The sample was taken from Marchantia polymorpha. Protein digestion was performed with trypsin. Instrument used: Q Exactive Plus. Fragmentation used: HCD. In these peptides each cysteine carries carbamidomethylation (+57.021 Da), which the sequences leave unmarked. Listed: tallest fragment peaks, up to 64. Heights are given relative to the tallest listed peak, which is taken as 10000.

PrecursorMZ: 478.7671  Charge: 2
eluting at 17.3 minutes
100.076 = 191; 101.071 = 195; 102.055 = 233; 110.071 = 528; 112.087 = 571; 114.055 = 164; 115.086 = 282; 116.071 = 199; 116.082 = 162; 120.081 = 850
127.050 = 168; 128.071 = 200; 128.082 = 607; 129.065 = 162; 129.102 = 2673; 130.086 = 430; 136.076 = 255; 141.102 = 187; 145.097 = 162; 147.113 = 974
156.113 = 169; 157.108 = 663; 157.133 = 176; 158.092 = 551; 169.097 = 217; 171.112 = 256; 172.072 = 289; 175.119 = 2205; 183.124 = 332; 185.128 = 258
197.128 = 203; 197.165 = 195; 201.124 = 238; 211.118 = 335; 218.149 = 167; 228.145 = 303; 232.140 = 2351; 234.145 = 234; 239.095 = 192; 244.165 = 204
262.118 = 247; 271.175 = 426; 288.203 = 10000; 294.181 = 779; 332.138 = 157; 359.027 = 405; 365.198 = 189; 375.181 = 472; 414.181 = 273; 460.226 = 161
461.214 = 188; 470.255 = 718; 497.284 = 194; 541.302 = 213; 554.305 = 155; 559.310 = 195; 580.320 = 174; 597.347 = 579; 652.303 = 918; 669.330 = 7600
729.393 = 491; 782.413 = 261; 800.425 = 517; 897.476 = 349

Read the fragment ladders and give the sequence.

Precursor m/z = 478.7671, charge = 2+, neutral mass = 955.520 Da.

y series, read from the C-terminus, starting from water plus a proton (19.018):
y1 175.119: +156.101 = R
y2 288.203: +113.084 = L/I
y ion 729.393: +441.190 = an unresolved gap
y ion 800.425: +71.032 = A
Delta (MH+ - last y): 156.10 = R

Start at 1.007 (a proton) and follow the b series from the N-terminus:
b2 228.145: +227.138 = a gap that fits A + R, or L/I + N, or Q + V (order open)
b ion 497.284: +269.139 = an unresolved gap
b ion 554.305: +57.021 = G
b ion 669.330: +115.025 = D
b ion 782.413: +113.083 = L/I
Subtract the last b ion from the whole peptide (MH+, less water): 156.10 = R

So far the sequence reads RA[gap 269.139]GDLR, with masses in place of the unread parts. Any L could be I.

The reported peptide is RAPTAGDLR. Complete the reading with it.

269.139 Da is PTA, whose residues add up to 269.138.
Peptide mass: 955.520 Da (calculated).

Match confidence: very high, 99%
Peak identities: {"int AG-CO": 101.071, "imm R-NH3": 112.087, "int AG": 129.065, "int AP-CO": 141.102, "y1-H2O": 157.108, "y1-NH3": 158.092, "int AP": 169.097, "y1": 175.119, "b2-NH3": 211.118, "b2": 228.145, "y2-NH3": 271.175, "y2": 288.203, "y7(2+)": 365.198, "prec-NH3(2+)": 470.255, "b5": 497.284, "b6": 554.305, "b7-NH3": 652.303, "b7": 669.330, "y7": 729.393, "b8": 782.413, "y8": 800.425}